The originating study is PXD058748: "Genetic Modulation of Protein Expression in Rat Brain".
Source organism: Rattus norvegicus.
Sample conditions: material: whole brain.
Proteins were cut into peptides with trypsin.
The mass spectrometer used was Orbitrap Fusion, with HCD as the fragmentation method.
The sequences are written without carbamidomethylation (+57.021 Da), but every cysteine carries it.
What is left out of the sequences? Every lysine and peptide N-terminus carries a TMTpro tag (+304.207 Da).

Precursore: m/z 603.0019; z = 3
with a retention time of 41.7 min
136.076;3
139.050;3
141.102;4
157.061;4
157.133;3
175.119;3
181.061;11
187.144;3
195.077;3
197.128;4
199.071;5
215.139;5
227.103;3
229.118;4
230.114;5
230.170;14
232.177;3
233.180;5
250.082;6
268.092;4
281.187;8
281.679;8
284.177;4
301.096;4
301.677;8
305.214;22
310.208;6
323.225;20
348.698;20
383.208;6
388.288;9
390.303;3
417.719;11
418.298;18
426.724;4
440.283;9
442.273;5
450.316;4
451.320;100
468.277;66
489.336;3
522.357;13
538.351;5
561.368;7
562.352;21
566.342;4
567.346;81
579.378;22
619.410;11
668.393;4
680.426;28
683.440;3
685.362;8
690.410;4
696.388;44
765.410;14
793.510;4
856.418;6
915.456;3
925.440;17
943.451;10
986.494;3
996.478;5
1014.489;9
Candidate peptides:
  YVECSALTQK - 0.99
Modified residues: only the fixed ones | Formula: C67[13C]14H133N15[15N]4O24S | Calculated mass: 1805.9843 Da | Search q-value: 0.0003
Ions assigned: {"y1": 451.320, "y2": 579.378, "y3": 680.426, "y4": 793.510, "b1": 468.277, "b2": 567.346, "b3": 696.388, "b4": 856.418, "b5": 943.451, "b6": 1014.489, "y2-H2O": 561.368, "y2-NH3": 562.352, "y2-NH3^2+": 281.679, "b5-H2O": 925.440, "b6-H2O": 996.478, "a1": 440.283, "a3": 668.393, "a5": 915.456, "a6": 986.494, "internal LT-CO": 187.144, "internal LT-H2O": 197.128, "internal LT": 215.139, "internal VE": 229.118, "internal TQ": 230.114, "imm(Y)": 136.076, "whole tag": 305.214}